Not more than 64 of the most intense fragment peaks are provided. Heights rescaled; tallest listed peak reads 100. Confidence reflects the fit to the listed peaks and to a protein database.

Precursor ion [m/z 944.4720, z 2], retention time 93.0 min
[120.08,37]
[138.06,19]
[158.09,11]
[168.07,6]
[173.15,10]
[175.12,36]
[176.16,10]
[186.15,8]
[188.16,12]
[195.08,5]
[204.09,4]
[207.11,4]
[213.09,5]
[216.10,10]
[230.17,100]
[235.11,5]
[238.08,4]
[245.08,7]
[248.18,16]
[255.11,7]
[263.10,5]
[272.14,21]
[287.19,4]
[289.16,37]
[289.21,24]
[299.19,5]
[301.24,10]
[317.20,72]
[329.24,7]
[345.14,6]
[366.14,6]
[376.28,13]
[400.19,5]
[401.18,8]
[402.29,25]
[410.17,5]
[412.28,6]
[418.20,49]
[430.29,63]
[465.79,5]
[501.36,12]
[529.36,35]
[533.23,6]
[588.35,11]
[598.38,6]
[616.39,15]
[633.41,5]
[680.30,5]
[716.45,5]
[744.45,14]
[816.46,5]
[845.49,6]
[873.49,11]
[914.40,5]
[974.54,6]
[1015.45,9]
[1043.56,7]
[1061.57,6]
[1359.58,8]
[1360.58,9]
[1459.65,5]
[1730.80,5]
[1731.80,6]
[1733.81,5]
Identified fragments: y1 +R (175.12), y2 +N (289.16), y3 +E (418.20), y4 +D (533.23), y5 +F (680.30), y7 +SF (914.40), y8 +T (1015.45), y11 +SQE (1359.58), b1 +(tmt)-S (317.20), b2 +L (430.29), b3 +V (529.36), b4 +S (616.39), b5 +Q (744.45), b6 +E (873.49), b7 +T (974.54), b8 +S (1061.57), y1-NH3 (158.09), y2-NH3 (272.14), y3-H2O (400.19), y3-NH3 (401.18), b2-H2O (412.28), b4-H2O (598.38), b8-H2O (1043.56), a1 (289.21), a2 (402.29), a3 (501.36), a5 (716.45), a6 (845.49), int SF-CO (207.11), int SQ (216.10), int SF (235.11), int DE (245.08), int FD (263.10), int SQE (345.14), int FFD (410.17), Imm-F (120.08), intact tag (230.17), y11 isotope (1360.58)
ID: (tmt)-SLVSQETSFFDENR - 99%
Chemical formula: C79[13C]4H127N20[15N]O29 | Calculated mass: 1886.9213 Da | Precursor error: +4.3 ppm | Intensity explained: 78% | Cleavages seen: 13 of 13 | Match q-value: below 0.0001 | Taxon: Mus musculus | Observed mass: 1886.929 Da

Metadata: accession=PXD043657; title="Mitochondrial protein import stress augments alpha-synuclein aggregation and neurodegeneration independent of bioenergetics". The material is from Mus musculus. Recorded for this sample: material: spinal cord, Triton X-100 insoluble fraction; extract: 0.5% Triton X-100 insoluble fraction. Protease: trypsin. Acquisition was done on Orbitrap Fusion Lumos.